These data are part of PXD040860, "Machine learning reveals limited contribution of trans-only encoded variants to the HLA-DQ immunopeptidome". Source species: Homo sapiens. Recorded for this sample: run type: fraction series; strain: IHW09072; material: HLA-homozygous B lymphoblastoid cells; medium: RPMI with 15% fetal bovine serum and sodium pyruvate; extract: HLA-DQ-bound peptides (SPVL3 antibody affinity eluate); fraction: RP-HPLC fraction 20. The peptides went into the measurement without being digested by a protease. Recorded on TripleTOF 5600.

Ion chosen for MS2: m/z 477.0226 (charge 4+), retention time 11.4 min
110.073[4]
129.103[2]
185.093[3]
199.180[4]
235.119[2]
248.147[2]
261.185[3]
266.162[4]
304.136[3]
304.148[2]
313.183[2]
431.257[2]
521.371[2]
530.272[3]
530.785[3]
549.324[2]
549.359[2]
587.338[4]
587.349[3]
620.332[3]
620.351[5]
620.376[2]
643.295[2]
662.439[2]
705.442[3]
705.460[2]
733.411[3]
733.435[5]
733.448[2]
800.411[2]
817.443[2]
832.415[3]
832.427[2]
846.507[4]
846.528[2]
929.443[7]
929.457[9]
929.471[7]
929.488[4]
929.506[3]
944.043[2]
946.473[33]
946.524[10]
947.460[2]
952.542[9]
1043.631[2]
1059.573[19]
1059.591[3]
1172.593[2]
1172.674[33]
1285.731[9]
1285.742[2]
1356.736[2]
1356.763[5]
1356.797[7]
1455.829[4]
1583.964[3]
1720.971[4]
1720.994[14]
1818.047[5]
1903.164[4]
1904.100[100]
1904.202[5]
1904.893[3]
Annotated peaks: imm(H) (110.07), b2 (185.09), b5-H2O²⁺ (266.16), b3-H2O (304.14), y8²⁺ (530.27), b5 (549.32), b6 (620.35), a7 (705.44), b7 (733.44), y6-NH3 (832.42), b8 (846.53), y7-NH3 (929.46), y7 (946.47), y8 (1059.57), y9 (1172.67), y10 (1285.74), y11 (1356.76), y12 (1455.83), y13 (1583.96), y14 (1720.99), y15 (1818.05)
Call: SPHKVAIIIPFRNRQE [0.99]
PTMs: none
Molecular formula: C86H141N27O22
Intensity explained: 40%
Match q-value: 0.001
Protein match: Beta-1,4-galactosyltransferase 1 (B4GALT1, P15291)
Location: 174-189
Protein's organism: Homo sapiens
Observed mass: 1904.061 Da